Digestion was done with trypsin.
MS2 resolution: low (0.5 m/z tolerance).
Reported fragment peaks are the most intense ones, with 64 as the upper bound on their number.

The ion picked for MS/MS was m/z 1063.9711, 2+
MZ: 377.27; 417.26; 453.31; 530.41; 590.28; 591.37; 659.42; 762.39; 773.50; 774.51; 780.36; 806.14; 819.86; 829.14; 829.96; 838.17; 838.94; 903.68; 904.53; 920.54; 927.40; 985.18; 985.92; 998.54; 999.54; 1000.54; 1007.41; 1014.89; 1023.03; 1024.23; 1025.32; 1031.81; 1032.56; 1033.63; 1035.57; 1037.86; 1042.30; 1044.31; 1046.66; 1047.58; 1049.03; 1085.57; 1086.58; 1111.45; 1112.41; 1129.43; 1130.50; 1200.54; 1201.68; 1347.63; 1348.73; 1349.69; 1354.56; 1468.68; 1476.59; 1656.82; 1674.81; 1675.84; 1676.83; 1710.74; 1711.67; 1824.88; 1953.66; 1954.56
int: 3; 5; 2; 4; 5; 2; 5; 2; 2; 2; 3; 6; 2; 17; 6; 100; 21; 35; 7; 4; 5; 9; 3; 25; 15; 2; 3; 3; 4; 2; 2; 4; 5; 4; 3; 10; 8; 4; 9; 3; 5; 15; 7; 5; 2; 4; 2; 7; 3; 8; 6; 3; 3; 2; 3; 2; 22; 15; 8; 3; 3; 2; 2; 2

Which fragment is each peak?
* 417.26 = y3
* 453.31 = b4
* 530.41 = y4
* 659.42 = y5
* 762.39 = b7-H2O
* 773.50 = y6
* 780.36 = b7
* 829.14 = y14-H2O^2+
* 838.17 = y14^2+
* 903.68 = y15^2+
* 927.40 = b8
* 985.18 = y16^2+
* 998.54 = y8
* 999.54 = y8 13C
* 1042.30 = b9
* 1085.57 = y9
* 1086.58 = y9 13C
* 1111.45 = b10-H2O
* 1129.43 = b10
* 1130.50 = b10 13C
* 1200.54 = y10
* 1201.68 = y10 13C
* 1347.63 = y11
* 1348.73 = y11 13C
* 1354.56 = b12
* 1468.68 = b13
* 1476.59 = y12
* 1656.82 = y14-H2O
* 1674.81 = y14
* 1675.84 = y14 13C
* 1710.74 = b15
* 1711.67 = b15 13C

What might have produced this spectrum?
ASYMPTEM[+15.9949]DSPQNEILER - 0.99

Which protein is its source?
SH3 domain-containing protein (A0A8W8NMK0), residues 298 to 315 (not unique: other genes encoding it, 3).

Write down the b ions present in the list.
b4, b7, b8, b9, b10, b12, b13 and b15.

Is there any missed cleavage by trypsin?
No, none.

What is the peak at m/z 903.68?
The peak at m/z 903.68 comes from y15^2+, that is, the last 15 residues (MPTEMDSPQNEILER), charge 2+.